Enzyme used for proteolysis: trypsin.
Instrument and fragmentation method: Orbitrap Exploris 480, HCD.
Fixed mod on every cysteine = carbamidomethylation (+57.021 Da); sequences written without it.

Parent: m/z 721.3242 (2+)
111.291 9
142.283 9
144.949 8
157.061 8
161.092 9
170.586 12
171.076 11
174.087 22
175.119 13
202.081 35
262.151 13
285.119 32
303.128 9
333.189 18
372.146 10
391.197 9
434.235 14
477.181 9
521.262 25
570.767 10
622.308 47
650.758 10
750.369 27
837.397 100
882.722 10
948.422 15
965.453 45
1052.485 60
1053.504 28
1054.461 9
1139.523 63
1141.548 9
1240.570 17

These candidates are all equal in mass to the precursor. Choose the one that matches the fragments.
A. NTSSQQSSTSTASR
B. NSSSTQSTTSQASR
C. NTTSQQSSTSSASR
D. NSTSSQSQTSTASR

D: NSTSSQSQTSTASR. The counts of b and y ions that match are 9 for A, 8 for B, 3 for C and 14 for D.

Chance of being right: 99%
Assignments:
a2 174.087
y1 175.119
b2 202.081
y2 262.151
b3-H2O 285.119
b3 303.128
y3 333.189
b4-H2O 372.146
y4 434.235
y5 521.262
y6 622.308
y7 750.369
y8 837.397
y9-NH3 948.422
y9 965.453
y10 1052.485
y11 1139.523
y12 1240.570